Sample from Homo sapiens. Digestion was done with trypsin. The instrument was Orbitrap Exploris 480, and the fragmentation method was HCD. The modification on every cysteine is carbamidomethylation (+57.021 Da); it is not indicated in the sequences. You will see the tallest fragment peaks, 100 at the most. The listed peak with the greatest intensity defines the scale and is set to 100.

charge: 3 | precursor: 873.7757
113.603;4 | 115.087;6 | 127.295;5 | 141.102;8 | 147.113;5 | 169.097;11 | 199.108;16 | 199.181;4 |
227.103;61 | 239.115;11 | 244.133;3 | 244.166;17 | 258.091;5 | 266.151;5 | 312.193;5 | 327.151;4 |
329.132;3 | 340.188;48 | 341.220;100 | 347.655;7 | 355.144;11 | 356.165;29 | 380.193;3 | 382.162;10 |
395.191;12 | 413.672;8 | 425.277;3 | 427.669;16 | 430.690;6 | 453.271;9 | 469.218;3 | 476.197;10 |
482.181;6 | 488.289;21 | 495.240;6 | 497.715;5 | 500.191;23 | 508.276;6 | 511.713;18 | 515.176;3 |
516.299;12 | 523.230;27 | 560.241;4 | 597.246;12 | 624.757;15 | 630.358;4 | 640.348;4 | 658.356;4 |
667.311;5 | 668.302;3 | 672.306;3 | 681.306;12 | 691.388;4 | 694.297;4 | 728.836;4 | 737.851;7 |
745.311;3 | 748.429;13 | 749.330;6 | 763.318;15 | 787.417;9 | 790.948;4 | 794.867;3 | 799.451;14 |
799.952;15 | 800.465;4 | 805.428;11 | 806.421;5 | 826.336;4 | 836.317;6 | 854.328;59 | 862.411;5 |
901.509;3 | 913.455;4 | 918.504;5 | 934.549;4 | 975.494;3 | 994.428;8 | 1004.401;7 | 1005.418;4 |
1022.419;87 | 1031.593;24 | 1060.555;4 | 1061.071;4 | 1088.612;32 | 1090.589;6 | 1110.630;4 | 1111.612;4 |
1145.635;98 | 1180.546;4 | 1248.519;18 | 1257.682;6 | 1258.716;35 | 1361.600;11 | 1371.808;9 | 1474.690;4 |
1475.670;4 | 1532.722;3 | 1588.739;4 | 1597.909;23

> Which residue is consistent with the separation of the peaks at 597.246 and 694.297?
For a gap of 97.051, the match is proline (P), with residue mass 97.053.

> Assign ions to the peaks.
PA-28 internal at 141.102, y1 at 147.113, PA internal at 169.097, PE-28 internal at 199.108, PE internal at 227.103, b2 at 239.115, y2 at 244.166, CP internal at 258.091, PAP internal at 266.151, PEL internal at 340.188, y3 at 341.220, b6^2+ at 347.655, CPP internal at 355.144, PAPE internal at 395.191, b7^2+ at 427.669, PELL internal at 453.271, b8^2+ at 476.197, b4-18 at 482.181, y4 at 488.289, b4 at 500.191, PAPEL internal at 508.276, b9^2+ at 511.713, CPPC internal at 515.176, y9^2+ at 516.299, PPCPA internal at 523.230, b10^2+ at 560.241, b5 at 597.246, b11^2+ at 624.757, b12-18^2+ at 672.306, b12^2+ at 681.306, b6 at 694.297, b13-18^2+ at 728.836, b13^2+ at 737.851, y6 at 748.429, y15-17^2+ at 790.948, b15^2+ at 794.867, y15^2+ at 799.451, y15^2+ 13C at 799.952, a7 at 826.336, b7-18 at 836.317, b7 at 854.328, y8 at 934.549, a9 at 994.428, b9-18 at 1004.401, b9 at 1022.419, y9 at 1031.593, y20^2+ at 1060.555, y10 at 1088.612, y11 at 1145.635, b11 at 1248.519, y12 at 1258.716, b12 at 1361.600, y13 at 1371.808, b13 at 1474.690, b15 at 1588.739, y15 at 1597.909

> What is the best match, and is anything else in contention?
THTCPPCPAPELLGGPSVFLFPPK - very strong

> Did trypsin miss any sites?
The peptide contains none.

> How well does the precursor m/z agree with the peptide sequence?
Referenced to the computed m/z of 873.7748, the error is +1.0 ppm.

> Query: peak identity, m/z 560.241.
The ion b10^2+ gives the peak at m/z 560.241; it corresponds to the first 10 residues (THTCPPCPAP), charge 2+.